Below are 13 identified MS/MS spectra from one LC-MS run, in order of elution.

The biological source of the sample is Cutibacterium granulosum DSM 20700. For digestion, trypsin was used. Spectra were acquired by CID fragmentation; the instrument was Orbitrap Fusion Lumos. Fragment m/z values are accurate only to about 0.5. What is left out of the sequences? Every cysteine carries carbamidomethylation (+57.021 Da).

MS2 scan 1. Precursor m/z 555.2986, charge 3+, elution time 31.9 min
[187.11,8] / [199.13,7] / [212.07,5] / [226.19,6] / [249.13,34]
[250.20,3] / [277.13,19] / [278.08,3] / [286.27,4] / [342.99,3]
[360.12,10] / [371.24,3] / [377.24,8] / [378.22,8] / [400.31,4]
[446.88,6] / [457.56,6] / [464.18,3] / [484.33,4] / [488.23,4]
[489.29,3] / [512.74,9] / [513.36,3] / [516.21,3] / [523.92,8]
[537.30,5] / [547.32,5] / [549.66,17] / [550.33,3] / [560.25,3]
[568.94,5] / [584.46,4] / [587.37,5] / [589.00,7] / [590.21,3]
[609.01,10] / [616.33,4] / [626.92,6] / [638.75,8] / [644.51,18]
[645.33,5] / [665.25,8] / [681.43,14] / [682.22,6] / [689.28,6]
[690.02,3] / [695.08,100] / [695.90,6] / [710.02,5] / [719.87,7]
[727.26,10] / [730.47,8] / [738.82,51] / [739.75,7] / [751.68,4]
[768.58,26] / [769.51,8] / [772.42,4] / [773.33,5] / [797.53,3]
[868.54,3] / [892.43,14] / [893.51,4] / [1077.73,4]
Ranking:
1. KPYVVGKPNPMMFR, probability 99%
Molecular formula: C77H122N20O17S2
Monoisotopic mass: 1662.8738 Da
Precursor mass error: +0.1 ppm
Explained intensity: 29%
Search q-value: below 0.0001
Marked peaks: b2 226.19 | y9^3+ 360.12 | b7-18^2+ or b7-17^2+ 378.22 | y7^2+ 446.88 | b4 488.23 | y13^3+ 512.74 | precursor-18^3+ 549.66 | y4 584.46 | b5 587.37 | y10^2+ 589.00 | y11^2+ 638.75 | b6 644.51 | b6 isotope 645.33 | y5 681.43 | y13^2+ 768.58 | b7 772.42 | y7 892.43 | y7 isotope 893.51 | y9 1077.73

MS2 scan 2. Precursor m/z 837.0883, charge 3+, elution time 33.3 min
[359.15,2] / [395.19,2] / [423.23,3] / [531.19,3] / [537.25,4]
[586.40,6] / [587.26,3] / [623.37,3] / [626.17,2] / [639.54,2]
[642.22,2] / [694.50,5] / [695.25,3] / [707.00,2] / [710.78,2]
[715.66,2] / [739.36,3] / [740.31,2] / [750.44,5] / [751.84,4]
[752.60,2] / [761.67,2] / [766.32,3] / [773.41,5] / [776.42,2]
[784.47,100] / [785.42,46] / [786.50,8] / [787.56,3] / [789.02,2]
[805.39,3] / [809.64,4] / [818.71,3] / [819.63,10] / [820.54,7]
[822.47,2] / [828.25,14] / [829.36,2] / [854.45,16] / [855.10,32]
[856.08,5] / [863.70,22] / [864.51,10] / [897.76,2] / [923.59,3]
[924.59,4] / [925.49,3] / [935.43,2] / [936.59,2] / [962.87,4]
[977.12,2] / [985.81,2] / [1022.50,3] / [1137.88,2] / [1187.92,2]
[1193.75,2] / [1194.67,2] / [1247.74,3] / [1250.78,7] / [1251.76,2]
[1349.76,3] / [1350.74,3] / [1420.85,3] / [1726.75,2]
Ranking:
1. GGQVVVVDGGTSHGVAM[+15.9949]SAPTPGASVR, probability 90%
Molecular formula: C104H173N33O37S
Monoisotopic mass: 2508.2391 Da
Precursor mass error: +1.6 ppm
Explained intensity: 60%
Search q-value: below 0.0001
Marked peaks: b5-18 423.23 | y6 586.40 | y6 isotope 587.26 | b14^2+ 626.17 | b7 639.54 | y8 784.47 | y8 isotope 785.42 | b18-17^2+ 819.63 | b18^2+ 828.25 | b19-18^2+ 854.45 | b19^2+ 863.70 | y10-18 924.59 | y21^2+ 985.81 | b13 1193.75 | b13 isotope 1194.67 | b14 1250.78 | b14 isotope 1251.76 | b15 1349.76 | b15 isotope 1350.74 | b16 1420.85

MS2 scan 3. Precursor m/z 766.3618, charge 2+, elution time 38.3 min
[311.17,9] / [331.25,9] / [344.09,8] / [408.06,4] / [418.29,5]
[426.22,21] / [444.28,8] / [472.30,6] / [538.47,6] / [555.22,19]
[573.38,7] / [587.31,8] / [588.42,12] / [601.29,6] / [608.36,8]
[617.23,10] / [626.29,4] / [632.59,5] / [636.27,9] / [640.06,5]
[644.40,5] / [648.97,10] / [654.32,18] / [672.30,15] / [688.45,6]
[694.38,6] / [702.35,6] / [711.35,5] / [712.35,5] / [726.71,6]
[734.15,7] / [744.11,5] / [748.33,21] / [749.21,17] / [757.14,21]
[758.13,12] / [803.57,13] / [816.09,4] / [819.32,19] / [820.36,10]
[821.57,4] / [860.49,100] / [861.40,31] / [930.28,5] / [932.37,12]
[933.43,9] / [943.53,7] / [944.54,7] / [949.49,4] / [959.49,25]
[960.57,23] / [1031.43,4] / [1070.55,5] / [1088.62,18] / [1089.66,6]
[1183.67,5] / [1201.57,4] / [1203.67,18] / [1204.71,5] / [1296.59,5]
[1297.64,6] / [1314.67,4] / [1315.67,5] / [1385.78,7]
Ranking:
1. EAGADEVGDDELIAK, probability 99%
Molecular formula: C63H102N16O28
Monoisotopic mass: 1530.7049 Da
Precursor mass error: +2.7 ppm
Explained intensity: 51%
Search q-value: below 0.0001
Marked peaks: b4-18 311.17 | y3 331.25 | b5-18 426.22 | b5 444.28 | b6-18 555.22 | a7 644.40 | b7-18 654.32 | b7 672.30 | y6 688.45 | b8-18 711.35 | y7 803.57 | y8 860.49 | y8 isotope 861.40 | y9 or b10 959.49 | y10 1088.62 | y10 isotope 1089.66 | b12-18 1183.67 | b12 1201.57 | y11 1203.67 | y11 isotope 1204.71 | b13-18 1296.59 | b13-17 1297.64

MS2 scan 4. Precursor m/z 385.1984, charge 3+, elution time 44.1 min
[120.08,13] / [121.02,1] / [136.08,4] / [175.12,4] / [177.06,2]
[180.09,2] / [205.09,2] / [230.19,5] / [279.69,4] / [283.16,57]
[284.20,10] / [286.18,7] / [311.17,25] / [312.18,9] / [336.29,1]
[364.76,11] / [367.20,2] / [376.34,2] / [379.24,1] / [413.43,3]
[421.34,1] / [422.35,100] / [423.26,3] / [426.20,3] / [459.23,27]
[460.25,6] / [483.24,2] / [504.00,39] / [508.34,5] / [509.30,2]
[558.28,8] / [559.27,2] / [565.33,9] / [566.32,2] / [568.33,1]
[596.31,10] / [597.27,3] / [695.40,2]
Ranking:
1. FYDGLVFHR, probability 99%
Molecular formula: C56H76N14O13
Monoisotopic mass: 1152.5716 Da
Precursor mass error: +1.5 ppm
Explained intensity: 85%
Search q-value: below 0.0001
Marked peaks: immonium F 120.08 | immonium Y 136.08 | y1 175.12 | y3^2+ 230.19 | y4^2+ 279.69 | a2 283.16 | b2 311.17 | y2 312.18 | y6^2+ 364.76 | y7^2+ 422.35 | b3 426.20 | y3 459.23 | y3 isotope 460.25 | y8^2+ 504.00 | y4 558.28 | y4 isotope 559.27 | b5 596.31 | b5 isotope 597.27 | b6 695.40

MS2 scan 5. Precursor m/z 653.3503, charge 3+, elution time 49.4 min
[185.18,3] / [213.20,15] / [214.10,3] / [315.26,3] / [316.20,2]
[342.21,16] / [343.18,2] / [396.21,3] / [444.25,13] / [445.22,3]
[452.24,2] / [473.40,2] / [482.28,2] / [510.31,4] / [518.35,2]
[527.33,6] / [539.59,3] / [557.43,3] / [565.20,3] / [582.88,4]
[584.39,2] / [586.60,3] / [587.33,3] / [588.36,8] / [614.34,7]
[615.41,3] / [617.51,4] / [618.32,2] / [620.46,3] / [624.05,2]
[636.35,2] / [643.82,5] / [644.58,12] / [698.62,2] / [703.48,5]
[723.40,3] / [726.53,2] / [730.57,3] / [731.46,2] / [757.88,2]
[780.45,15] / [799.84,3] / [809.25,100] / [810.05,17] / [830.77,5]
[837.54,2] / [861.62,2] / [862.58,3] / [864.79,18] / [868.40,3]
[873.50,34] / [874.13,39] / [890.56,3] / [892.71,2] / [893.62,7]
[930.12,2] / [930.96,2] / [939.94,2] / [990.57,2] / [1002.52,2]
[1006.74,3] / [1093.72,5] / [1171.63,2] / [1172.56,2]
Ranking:
1. VIEPDGTTHPLAIGLPGDR, probability 90%
Molecular formula: C86H140N24O28
Monoisotopic mass: 1957.0269 Da
Precursor mass error: +1.1 ppm
Explained intensity: 53%
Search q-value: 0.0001
Marked peaks: a2 185.18 | b2 213.20 | b3 342.21 | y4 444.25 | y4 isotope 445.22 | y5 557.43 | y6 614.34 | y6 isotope 615.41 | y12^2+ 624.05 | y8-18 780.45 | y16^2+ 809.25 | y17-18^2+ or y17-17^2+ 864.79 | y17^2+ 873.50 | b18^2+ 892.71 | y18^2+ 930.12

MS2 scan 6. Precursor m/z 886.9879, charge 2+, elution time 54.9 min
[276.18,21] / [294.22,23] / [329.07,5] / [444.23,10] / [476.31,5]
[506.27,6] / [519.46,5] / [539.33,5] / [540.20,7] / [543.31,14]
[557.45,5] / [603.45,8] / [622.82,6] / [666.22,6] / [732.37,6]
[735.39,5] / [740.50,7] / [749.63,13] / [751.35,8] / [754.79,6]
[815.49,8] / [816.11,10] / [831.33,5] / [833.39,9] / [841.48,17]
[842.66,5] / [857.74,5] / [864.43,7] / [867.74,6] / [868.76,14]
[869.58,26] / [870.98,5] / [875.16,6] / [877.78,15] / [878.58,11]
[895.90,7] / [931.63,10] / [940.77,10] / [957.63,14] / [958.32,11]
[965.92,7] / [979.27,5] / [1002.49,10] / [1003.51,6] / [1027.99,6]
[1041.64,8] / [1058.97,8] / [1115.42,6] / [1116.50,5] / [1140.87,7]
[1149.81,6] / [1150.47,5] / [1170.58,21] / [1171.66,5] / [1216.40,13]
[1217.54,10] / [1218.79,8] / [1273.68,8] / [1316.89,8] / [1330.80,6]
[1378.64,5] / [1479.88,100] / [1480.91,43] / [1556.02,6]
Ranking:
1. HGVPVIETVNAVIGPDR, probability 90%
Molecular formula: C78H129N23O24
Monoisotopic mass: 1771.9581 Da
Precursor mass error: +1.8 ppm
Explained intensity: 49%
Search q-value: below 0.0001
Marked peaks: b3-18 276.18 | b3 294.22 | y4 444.23 | y5-18 539.33 | y5-17 540.20 | y5 557.45 | b6 603.45 | b7 732.37 | y14^2+ 740.50 | b8-18 815.49 | b8 833.39 | y8 841.48 | y8 isotope 842.66 | precursor-18^2+ 877.78 | y9 940.77 | y10 1041.64 | y11 1170.58 | y11 isotope 1171.66 | y14 1479.88 | y14 isotope 1480.91

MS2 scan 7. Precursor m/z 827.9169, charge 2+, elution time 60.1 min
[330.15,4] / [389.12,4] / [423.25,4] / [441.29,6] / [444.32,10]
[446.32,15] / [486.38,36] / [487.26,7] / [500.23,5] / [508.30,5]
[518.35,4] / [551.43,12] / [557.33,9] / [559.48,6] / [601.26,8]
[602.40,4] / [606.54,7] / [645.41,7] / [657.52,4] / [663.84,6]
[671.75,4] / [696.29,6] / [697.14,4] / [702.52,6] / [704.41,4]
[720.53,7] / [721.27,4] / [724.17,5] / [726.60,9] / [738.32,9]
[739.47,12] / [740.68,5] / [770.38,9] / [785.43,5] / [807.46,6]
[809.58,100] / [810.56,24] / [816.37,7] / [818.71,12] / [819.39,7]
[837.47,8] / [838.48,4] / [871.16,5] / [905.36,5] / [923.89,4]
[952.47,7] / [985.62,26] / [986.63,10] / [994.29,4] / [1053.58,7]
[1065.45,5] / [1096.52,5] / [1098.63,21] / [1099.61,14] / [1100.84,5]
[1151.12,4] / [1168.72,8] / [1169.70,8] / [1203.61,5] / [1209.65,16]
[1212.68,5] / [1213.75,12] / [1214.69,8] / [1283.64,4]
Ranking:
1. DSGLALLCEHLGVDR, probability 99%
Molecular formula: C69H115N21O24S
Monoisotopic mass: 1653.8145 Da
Precursor mass error: +2.9 ppm
Explained intensity: 25%
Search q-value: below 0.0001
Marked peaks: b5 444.32 | y4 446.32 | b6 557.33 | y5 559.48 | y10^2+ 606.54 | y14^2+ 770.38 | y7-18 807.46 | y8 985.62 | y8 isotope 986.63 | b10 1096.52 | y9 1098.63 | y9 isotope 1099.61 | b11 1209.65

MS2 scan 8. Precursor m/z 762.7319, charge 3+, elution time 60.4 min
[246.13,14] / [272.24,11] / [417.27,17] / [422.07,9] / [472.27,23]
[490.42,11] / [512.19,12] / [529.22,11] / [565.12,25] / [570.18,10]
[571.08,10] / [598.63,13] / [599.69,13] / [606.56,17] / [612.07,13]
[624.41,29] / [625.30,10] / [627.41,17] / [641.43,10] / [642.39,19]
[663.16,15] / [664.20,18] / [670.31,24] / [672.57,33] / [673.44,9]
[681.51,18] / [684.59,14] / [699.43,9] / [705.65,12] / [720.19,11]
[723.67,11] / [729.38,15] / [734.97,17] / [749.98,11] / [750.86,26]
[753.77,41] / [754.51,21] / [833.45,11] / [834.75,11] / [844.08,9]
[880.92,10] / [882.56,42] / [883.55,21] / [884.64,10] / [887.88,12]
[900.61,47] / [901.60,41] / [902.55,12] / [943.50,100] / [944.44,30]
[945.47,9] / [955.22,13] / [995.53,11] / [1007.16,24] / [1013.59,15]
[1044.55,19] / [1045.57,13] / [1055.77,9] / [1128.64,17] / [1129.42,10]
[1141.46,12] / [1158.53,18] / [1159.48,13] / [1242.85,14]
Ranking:
1. NLKGVELFNLNTPDQLEDAR, probability 90%
Molecular formula: C99H160N28O34
Monoisotopic mass: 2285.1652 Da
Precursor mass error: +3.8 ppm
Explained intensity: 36%
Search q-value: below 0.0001
Marked peaks: y2 246.13 | y4-18 or y8^2+ 472.27 | b10^2+ 565.12 | b6-17 624.41 | b6-17 isotope 625.30 | b6 641.43 | b12^2+ 672.57 | b7 754.51 | b15-18^2+ 833.45 | y15^2+ 887.88 | y8 943.50 | y8 isotope 944.44 | y9 1044.55 | y9 isotope 1045.57 | b10 1128.64 | y10 1158.53 | y10 isotope 1159.48 | b11 1242.85

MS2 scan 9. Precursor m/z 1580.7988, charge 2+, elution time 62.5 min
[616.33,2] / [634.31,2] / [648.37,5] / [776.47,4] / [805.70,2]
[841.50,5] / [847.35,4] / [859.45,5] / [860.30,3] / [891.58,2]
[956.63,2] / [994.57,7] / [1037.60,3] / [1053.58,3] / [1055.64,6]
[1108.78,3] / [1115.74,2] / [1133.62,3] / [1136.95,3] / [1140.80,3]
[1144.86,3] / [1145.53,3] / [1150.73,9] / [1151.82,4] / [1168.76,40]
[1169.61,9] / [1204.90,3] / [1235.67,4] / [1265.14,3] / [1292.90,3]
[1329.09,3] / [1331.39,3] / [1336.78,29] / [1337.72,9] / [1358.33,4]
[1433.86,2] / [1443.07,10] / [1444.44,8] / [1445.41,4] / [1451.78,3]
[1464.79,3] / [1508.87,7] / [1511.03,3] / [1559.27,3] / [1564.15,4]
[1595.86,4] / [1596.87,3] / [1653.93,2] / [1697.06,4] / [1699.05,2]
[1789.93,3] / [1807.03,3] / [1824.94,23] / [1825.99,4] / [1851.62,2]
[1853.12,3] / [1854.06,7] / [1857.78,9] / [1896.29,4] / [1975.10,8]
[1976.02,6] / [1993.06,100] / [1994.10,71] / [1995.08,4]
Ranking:
1. KTTDSTPQPVIPAQTSGDTQLFAQSWISR, probability 99%
Molecular formula: C138H218N38O47
Monoisotopic mass: 3159.5837 Da
Precursor mass error: -0.2 ppm
Explained intensity: 73%
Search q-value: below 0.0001
Marked peaks: b6-18 616.33 | b6 634.31 | y5 648.37 | y6 776.47 | b8-18 841.50 | b8 859.45 | b8 isotope 860.30 | b9 956.63 | y8 994.57 | b10-18 1037.60 | y19^2+ 1053.58 | b10 1055.64 | a11 1140.80 | b11-18 1150.73 | b11 1168.76 | b11 isotope 1169.61 | y10 1235.67 | y11 or b13 1336.78 | y25^2+ 1358.33 | y12-18 1433.86 | y12 1451.78 | b14 1464.79 | y13 1508.87 | y14 1595.86 | y14 isotope 1596.87 | y16 or b18 1824.94 | y18-18 1975.10 | y18 1993.06 | y18 isotope 1994.10

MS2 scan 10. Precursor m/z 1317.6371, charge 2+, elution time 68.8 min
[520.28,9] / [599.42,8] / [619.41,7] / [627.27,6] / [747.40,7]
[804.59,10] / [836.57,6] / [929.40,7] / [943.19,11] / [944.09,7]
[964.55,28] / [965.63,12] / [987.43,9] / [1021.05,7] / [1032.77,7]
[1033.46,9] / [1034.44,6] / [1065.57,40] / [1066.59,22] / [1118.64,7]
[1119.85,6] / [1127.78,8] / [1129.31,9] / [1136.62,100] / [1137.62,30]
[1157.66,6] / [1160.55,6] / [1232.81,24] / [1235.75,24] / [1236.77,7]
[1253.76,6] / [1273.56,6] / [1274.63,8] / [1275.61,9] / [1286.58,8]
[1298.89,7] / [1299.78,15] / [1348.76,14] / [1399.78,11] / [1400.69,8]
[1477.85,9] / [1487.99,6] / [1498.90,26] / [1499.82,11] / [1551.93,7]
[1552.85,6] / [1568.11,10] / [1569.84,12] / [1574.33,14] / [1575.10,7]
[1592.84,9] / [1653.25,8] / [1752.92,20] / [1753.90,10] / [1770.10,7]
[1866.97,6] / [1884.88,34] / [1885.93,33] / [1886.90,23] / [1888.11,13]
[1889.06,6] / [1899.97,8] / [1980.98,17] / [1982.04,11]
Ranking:
1. GLPISSVDLCDELVATCGQVTANSK, probability 90%
Molecular formula: C109H184N30O41S2
Monoisotopic mass: 2633.2677 Da
Precursor mass error: -3.0 ppm
Explained intensity: 60%
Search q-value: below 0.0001
Marked peaks: y5 520.28 | y6 619.41 | y7 747.40 | y8 804.59 | y9 964.55 | y9 isotope 965.63 | y10 1065.57 | y10 isotope 1066.59 | y21^2+ 1127.78 | y11 1136.62 | y11 isotope 1137.62 | b11 1157.66 | y23^2+ 1232.81 | y12 1235.75 | y12 isotope 1236.77 | b12 1286.58 | y13 1348.76 | b13 1399.78 | b13 isotope 1400.69 | y14 1477.85 | b14 1498.90 | b14 isotope 1499.82 | b15-18 1551.93 | b15-18 isotope 1552.85 | b15 1569.84 | y15 1592.84 | y16 1752.92 | y16 isotope 1753.90 | y18 1980.98 | y18 isotope 1982.04

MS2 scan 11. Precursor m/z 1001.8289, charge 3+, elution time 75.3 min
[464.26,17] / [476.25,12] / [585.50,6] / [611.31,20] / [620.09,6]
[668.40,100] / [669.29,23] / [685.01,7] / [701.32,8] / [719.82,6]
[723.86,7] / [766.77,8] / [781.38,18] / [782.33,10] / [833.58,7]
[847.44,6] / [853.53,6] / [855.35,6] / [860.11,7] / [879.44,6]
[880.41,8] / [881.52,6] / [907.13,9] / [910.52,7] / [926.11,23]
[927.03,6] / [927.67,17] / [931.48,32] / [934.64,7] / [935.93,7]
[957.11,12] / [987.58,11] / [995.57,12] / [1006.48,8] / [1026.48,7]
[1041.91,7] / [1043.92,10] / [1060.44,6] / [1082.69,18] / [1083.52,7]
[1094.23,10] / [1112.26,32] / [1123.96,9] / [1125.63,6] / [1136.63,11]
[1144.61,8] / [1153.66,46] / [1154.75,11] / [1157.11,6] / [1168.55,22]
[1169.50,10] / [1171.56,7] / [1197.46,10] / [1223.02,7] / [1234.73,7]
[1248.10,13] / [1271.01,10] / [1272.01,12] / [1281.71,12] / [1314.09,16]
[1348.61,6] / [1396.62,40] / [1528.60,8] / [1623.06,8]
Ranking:
1. VLPSLGEDSVTLHSMGQVASDVLGFSSDR, probability 90%
Molecular formula: C128H207N35O46S
Monoisotopic mass: 3002.4655 Da
Precursor mass error: -0.2 ppm
Explained intensity: 58%
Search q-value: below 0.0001
Marked peaks: y4 464.26 | y5 611.31 | y6 668.40 | y6 isotope 669.29 | y7 781.38 | y7 isotope 782.33 | y8 880.41 | b18^2+ 926.11 | y27^3+ 931.48 | y9 995.57 | y10 1082.69 | y10 isotope 1083.52 | b22^2+ 1112.26 | y11-17 1136.63 | y11 1153.66 | b23^2+ 1168.55 | b24^2+ 1197.46 | y12-18 1234.73 | b25^2+ 1271.01 | b26^2+ 1314.09 | y27^2+ 1396.62

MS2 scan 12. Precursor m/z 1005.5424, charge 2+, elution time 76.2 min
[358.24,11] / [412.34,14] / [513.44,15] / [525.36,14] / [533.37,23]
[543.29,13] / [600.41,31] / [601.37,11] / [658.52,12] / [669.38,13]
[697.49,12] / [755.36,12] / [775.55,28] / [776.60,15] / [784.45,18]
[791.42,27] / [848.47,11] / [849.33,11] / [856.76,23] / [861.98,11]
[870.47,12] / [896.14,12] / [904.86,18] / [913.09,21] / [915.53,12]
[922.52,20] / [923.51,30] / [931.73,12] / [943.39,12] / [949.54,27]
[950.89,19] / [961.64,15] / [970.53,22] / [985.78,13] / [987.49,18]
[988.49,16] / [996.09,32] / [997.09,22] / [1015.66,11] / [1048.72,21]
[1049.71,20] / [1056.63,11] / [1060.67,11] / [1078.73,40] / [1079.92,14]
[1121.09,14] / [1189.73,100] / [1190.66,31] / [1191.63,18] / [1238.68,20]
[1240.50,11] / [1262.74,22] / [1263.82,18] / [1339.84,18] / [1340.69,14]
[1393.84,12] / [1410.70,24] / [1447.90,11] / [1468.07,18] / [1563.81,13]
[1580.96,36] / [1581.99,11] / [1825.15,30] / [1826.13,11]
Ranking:
1. TNTILQTCFFAISGVLPK, probability 99%
Molecular formula: C92H148N22O26S
Monoisotopic mass: 2009.0656 Da
Precursor mass error: +2.3 ppm
Explained intensity: 30%
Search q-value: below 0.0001
Marked peaks: b4-18 412.34 | y5 513.44 | b5-18 525.36 | b5 543.29 | y6 600.41 | y6 isotope 601.37 | y8 784.45 | b8-17 915.53 | y9 931.73 | precursor-18^2+ 996.09 | y10-18 1060.67 | y10 1078.73 | y10 isotope 1079.92 | y11 1238.68 | y12 1339.84 | y12 isotope 1340.69 | b12-17 1393.84 | b12 1410.70 | y14 1580.96 | y14 isotope 1581.99

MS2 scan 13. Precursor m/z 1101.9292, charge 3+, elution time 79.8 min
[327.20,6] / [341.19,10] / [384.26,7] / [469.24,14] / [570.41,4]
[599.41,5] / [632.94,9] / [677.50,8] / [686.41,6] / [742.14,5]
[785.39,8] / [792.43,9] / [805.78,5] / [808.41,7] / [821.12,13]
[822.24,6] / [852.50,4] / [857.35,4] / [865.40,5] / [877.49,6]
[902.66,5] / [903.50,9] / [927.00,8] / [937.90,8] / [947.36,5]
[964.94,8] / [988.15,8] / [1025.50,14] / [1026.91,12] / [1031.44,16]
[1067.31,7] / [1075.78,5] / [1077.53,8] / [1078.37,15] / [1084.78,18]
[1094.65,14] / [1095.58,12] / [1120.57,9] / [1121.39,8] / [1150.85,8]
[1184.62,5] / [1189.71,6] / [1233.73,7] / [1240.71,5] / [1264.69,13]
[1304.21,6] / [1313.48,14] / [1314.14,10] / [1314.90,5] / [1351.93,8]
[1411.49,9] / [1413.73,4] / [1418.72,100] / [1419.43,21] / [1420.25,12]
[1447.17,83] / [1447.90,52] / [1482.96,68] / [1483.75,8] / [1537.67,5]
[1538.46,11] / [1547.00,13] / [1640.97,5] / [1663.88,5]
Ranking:
1. IVQAGPIEQTLTAEVLGTAFGLPLVVSHDDGR, probability 99%
Molecular formula: C147H239N39O47
Monoisotopic mass: 3302.7511 Da
Precursor mass error: +4.5 ppm
Explained intensity: 51%
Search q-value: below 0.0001
Marked peaks: b3 341.19 | b5 469.24 | y5 599.41 | y12^2+ 632.94 | y6 686.41 | y14^2+ 742.14 | y7 785.39 | y15^2+ 792.43 | b8 808.41 | y16^2+ 821.12 | y17^2+ 877.49 | b18-18^2+ 902.66 | y18^2+ 927.00 | b19^2+ 947.36 | y20^2+ 1026.91 | y30^3+ 1031.44 | y10 1094.65 | y10 isotope 1095.58 | y23^2+ 1184.62 | y11-18 1189.71 | b12-18 1233.73 | y12 1264.69 | y25-18^2+ 1304.21 | y25^2+ 1313.48 | y13 1411.49 | y27^2+ 1418.72 | y28^2+ 1447.17 | y16 1640.97 | b16 1663.88